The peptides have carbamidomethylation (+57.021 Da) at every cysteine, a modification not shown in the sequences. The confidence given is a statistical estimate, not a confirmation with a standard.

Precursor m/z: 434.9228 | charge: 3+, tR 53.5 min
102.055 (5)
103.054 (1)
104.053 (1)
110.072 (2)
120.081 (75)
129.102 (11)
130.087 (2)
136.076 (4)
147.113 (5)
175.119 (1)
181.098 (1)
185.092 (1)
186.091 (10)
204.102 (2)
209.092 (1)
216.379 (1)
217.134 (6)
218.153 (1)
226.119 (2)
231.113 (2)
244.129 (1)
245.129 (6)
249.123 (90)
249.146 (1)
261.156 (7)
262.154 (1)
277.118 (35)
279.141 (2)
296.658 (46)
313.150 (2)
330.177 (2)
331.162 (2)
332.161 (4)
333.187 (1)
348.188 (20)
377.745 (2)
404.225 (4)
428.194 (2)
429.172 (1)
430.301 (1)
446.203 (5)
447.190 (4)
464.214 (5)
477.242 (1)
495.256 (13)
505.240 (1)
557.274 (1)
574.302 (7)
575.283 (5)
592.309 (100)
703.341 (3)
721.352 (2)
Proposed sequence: YQKPVLGLAASR (prob. 0.70); alternatively another sequence or form (prob. 0.30)
Neutral mass: 1301.747 Da
Fragment annotation: 175.119 -> y1; 262.154 -> y2; 333.187 -> y3; 404.225 -> y4; 245.129 -> y2-NH3; 136.076 -> Imm-Y
Probable co-eluting peptide: FEPFSNK, 2+, precursor 434.71. Ions: 147.113 -> y1; 261.156 -> y2; 277.118 -> b2; 348.188 -> y3; 495.256 -> y4; 592.309 -> y5; 721.352 -> y6

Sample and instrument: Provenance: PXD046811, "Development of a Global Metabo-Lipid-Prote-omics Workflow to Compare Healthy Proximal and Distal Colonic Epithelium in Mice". Taxonomy: Mus musculus. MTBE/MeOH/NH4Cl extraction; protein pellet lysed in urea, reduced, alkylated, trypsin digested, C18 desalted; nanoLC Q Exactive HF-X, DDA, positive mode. Digest: trypsin. Spectra from Q Exactive HF-X, fragmentation method HCD.